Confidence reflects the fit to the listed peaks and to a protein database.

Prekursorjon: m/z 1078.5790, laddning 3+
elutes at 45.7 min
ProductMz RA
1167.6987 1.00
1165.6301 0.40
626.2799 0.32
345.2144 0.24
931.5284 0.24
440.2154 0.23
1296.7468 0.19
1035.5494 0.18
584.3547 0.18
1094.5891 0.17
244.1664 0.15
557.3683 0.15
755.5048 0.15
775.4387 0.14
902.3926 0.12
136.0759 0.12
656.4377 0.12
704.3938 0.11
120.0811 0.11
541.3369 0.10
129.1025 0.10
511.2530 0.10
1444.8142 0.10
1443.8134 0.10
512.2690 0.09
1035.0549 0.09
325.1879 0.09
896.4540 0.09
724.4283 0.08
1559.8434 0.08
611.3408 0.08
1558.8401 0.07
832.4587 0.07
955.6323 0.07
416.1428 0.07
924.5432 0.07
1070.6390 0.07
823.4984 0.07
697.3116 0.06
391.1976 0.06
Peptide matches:
  VKEAIYAGVYAPLNDADFEPDSIVVLVTPK | confident, 99%
Modified residues: none | Monoisotopic mass: 3232.6907 Da | Precursor mass error: +7.5 ppm | Intensity explained: 88% | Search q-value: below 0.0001 | Source protein: Conserved hypothetical archaeal protein (MMP1637, Q6LWR9) | Location: 116-145 | Organism: Methanococcus maripaludis | Measured neutral mass: 3232.715 Da | Order taken from the database: V1-I5, P12-A16, P20-I23, L26-V27, P29-K30
Fragment annotation:
y11: 1167.6987
b11: 1165.6301
internal-PLNDAD: 626.2799
y3: 345.2144
b9: 931.5284
internal-PLND: 440.2154
y12: 1296.7468
y19 2+ M+1: 1035.5494
y11 2+: 584.3547
b10: 1094.5891
y2: 244.1664
y5: 557.3683
y7: 755.5048
b7: 775.4387
imm. Y: 136.0759
y6: 656.4377
b6: 704.3938
imm. F: 120.0811
b5: 541.3369
y1-H2O: 129.1025
internal-PLNDA: 511.2530
y13 M+1: 1444.8142
y13: 1443.8134
y19 2+: 1035.0549
internal-PLN: 325.1879
y14 M+1: 1559.8434
internal-PDSIVV: 611.3408
y14: 1558.8401
b8: 832.4587
internal-NDAD: 416.1428
internal-YAGV: 391.1976

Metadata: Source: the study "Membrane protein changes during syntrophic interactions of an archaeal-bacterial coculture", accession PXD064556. Organisms in this study: Nitratidesulfovibrio vulgaris str. Hildenborough and Methanococcus maripaludis S2. Experimental condition: treatment: monoculture; material: whole cells; medium: CCMA medium, anaerobic, 37 °C; time: stationary phase. Digested with trypsin. Note that the data were acquired on Orbitrap Exploris 480 with HCD fragmentation.